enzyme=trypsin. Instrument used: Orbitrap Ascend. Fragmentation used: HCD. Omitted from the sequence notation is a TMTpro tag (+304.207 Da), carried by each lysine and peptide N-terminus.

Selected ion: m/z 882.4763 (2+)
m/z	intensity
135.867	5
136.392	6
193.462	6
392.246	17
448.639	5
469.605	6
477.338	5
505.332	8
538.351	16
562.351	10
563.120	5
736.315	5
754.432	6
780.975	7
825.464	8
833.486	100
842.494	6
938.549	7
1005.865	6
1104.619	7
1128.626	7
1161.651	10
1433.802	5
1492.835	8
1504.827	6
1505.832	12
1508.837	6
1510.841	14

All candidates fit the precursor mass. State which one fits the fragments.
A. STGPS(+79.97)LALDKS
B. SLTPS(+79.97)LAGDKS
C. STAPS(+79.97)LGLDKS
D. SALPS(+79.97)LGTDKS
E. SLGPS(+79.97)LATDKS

Option E. b and y ions matched in the spectrum: 2 for A, 3 for B, 2 for C, 3 for D and 7 for E.

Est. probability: 0.99
Fragment assignments:
392.246	b1
477.338	a2
505.332	b2
538.351	y2
562.351	b3
754.432	y4
825.464	y5
833.486	prec-H3PO4++
938.549	y6
1104.619	y8-H3PO4
1128.626	b9-H3PO4
1161.651	y9-H3PO4